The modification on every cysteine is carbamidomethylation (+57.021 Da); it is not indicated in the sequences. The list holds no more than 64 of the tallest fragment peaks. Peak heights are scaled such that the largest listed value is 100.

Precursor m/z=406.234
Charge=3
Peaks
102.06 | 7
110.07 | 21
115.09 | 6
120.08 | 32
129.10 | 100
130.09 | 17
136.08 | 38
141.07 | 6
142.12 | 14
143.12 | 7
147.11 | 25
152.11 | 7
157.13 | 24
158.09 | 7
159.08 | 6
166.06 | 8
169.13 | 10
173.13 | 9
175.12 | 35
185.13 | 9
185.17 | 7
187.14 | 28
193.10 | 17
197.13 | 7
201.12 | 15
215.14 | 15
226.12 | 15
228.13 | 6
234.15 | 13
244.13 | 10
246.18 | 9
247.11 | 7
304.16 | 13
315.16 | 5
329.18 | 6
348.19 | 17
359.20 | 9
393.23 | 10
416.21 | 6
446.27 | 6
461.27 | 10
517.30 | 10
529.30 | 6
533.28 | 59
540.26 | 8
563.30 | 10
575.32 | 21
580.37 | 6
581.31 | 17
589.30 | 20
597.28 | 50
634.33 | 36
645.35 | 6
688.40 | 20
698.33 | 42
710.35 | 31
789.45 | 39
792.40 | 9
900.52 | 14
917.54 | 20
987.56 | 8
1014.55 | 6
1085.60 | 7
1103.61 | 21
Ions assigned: y1 +K at 147.11, y2 +S at 234.15, y3 +N at 348.19, y4 +L at 461.27, y5 +N at 575.32, y6 +I at 688.40, y7 +T at 789.45, y8 +K at 917.54, y10 +AD at 1103.61, b2 +LA at 185.13, b5 +DKT at 529.30, y1-H2O at 129.10, y1-NH3 at 130.09, y8-NH3 at 900.52, y10-H2O at 1085.60, a2 at 157.13, int. ADK at 315.16, int. TIN at 329.18, int. ADKT at 416.21
Sequence: LADKTINLNSK
Assignment confidence: high, 99%
Lower-ranked matches: none found
Matched intensity: 35%
Cleavages seen: 10 of 10
Organism: Trypanosoma brucei
Order not shown by the fragments: none

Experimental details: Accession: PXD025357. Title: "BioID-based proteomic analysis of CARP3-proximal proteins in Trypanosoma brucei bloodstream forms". Species sampled: Trypanosoma brucei. Proteolytic enzyme: trypsin. The mass spectrometer used for acquisition was Q Exactive. The peak lists were processed by MaxQuant, which moves fragments of known charge to their 1+ m/z.